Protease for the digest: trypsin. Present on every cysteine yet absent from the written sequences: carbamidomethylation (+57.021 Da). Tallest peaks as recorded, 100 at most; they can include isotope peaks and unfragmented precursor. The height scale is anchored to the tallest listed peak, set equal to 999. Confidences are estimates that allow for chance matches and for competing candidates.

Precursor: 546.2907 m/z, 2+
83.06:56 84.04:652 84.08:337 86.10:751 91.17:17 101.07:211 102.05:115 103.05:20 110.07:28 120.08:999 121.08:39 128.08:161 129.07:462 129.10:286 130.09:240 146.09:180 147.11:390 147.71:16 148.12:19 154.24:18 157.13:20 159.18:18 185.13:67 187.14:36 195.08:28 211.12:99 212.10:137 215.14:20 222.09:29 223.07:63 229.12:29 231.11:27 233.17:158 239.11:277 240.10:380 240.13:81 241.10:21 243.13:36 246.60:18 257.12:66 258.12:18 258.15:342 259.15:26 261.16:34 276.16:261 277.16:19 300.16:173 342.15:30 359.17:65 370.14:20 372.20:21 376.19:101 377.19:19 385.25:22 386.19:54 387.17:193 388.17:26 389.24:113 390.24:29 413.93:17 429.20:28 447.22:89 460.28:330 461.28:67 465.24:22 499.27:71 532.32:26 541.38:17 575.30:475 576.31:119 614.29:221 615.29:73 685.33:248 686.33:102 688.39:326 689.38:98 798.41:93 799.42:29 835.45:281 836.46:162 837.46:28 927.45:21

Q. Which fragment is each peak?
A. {"120.08": "imm. F", "86.10": "imm. L/I", "84.04": "imm. E-H2O", "575.30": "y5", "147.11": "y1", "240.10": "b2-NH3", "258.15": "y2-H2O", "84.08": "imm. K-NH3", "460.28": "y4", "688.39": "y6", "129.10": "y1-H2O", "835.45": "y7", "239.11": "b2-H2O", "276.16": "y2", "685.33": "b6-H2O", "130.09": "y1-NH3", "614.29": "b5-H2O", "101.07": "a1", "387.17": "b3-NH3", "300.16": "int LDA", "836.46": "y7 iso1", "233.17": "int FL-CO", "576.31": "y5 iso1", "102.05": "imm. E", "389.24": "y3", "686.33": "b6-H2O iso1", "376.19": "int FLD", "798.41": "b7-H2O", "447.22": "int FLDA", "615.29": "b5-H2O iso1", "499.27": "b4-H2O", "185.13": "int AL", "461.28": "y4 iso1", "257.12": "b2", "386.19": "b3-H2O", "121.08": "imm. F iso1", "243.13": "int LE", "261.16": "int FL", "390.24": "y3 iso1", "229.12": "int LD", "429.20": "int DALE", "837.46": "y7 iso2", "259.15": "y2-H2O iso1", "388.17": "b3-NH3 iso1", "927.45": "b8-H2O", "241.10": "b2-NH3 iso1", "157.13": "int AL-CO", "215.14": "int LE-CO", "148.12": "y1 iso1", "277.16": "y2 iso1", "377.19": "int FLD iso1", "258.12": "b2 iso1"}

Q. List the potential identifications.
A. QQFLDALEK
Confidence in the match: 99%
Not ruled out: -

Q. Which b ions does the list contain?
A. b2.